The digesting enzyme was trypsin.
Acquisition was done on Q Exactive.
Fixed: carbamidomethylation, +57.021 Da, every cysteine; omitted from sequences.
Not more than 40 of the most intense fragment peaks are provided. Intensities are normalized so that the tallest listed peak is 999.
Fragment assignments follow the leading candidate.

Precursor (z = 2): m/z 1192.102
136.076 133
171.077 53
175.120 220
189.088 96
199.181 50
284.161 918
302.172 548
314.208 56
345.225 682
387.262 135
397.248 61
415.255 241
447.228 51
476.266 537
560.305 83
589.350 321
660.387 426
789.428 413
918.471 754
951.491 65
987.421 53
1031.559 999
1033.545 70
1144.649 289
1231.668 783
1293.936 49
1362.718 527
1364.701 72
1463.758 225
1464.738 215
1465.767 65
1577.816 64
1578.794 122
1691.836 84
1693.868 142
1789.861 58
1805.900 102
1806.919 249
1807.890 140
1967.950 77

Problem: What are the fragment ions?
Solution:
136.076	immonium Y
171.077	b_2-H2O
175.120	y_1
189.088	b_2
284.161	b_3-H2O
302.172	b_3
314.208	internal SLL
345.225	y_3
387.262	a_4
397.248	b_4-H2O
415.255	b_4
476.266	y_4
560.305	b_5-H2O
589.350	y_5
660.387	y_6
789.428	y_7
918.471	y_8
1031.559	y_9
1144.649	y_10
1231.668	y_11
1362.718	y_12
1463.758	y_13
1577.816	y_14
1691.836	y_15
1805.900	y_16

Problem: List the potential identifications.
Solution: TSLLYNNNTMSIIEEALMGIR (confidence 99%)

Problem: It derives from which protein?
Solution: Multidrug resistance protein 1 (PF3D7_0523000, Q7K6A5), residues 222 to 242.

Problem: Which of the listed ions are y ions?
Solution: y1, y3, y4, y5, y6, y7, y8, y9, y10, y11, y12, y13, y14, y15 and y16.